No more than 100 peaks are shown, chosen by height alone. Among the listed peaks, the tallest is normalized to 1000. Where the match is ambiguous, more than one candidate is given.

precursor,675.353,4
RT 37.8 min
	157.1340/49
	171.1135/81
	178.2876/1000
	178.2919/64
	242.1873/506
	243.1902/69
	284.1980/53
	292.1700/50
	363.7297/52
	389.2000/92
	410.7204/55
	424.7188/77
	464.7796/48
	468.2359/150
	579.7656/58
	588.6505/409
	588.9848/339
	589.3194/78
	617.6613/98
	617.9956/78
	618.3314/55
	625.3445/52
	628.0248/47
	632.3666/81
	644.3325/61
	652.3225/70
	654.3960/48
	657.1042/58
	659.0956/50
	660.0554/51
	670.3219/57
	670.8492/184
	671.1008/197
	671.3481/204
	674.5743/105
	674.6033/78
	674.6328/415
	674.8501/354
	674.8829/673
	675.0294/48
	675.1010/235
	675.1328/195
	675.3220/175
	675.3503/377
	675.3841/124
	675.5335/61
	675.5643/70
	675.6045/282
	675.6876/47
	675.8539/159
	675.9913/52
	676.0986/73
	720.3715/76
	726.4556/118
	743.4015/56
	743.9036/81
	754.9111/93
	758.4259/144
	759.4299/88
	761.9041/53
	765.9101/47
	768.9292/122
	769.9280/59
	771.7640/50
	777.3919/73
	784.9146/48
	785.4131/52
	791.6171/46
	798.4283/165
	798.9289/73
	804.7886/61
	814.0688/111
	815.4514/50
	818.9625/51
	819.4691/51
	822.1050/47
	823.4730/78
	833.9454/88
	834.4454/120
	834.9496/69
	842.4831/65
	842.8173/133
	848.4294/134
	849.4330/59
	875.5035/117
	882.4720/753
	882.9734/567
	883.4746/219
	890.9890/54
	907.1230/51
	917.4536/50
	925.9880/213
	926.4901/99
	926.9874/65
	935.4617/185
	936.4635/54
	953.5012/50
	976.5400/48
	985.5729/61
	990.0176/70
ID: AHTPLAEGASPASGTDHLGPTAVIGSVGK [90%]
Chemical formula: C116H188N34O40
Bond coverage: 9 of 28
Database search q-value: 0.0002
Species: Escherichia coli
What each peak is: y10^2 (464.7796); y11 (985.5729); y16^2 (754.9111); y17^2 (798.4283); y18^2 (833.9454); y19^2 (882.4720); y19^3 (588.6505); y20^2 (925.9880); y20^3 (617.6613); y22^2 (990.0176); b7 (720.3715); b8 (777.3919); b8^2 (389.2000); b9 (848.4294); b9^2 (424.7188); b10 (935.4617); b10^2 (468.2359); b10-18 (917.4536); prec-18^4 (670.8492); prec-17^4 (671.1008); prec^4 (675.3503); internal AVI (284.1980); y19^3 13C (588.9848); y19^3 13C2 (589.3194); y20^3 13C (617.9956); y20^3 13C2 (618.3314); prec-17^4 13C (671.3481); y17^2 13C (798.9289); y18^2 13C (834.4454); y18^2 13C2 (834.9496); b9 13C (849.4330); y19^2 13C (882.9734); y19^2 13C2 (883.4746); y20^2 13C (926.4901); y20^2 13C2 (926.9874); b10 13C (936.4635)

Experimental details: This sample is of Escherichia coli origin. Sample conditions: fraction: peptide SEC fraction 7. For digestion, trypsin was used. Note that the data were acquired on Orbitrap Fusion Lumos with HCD fragmentation.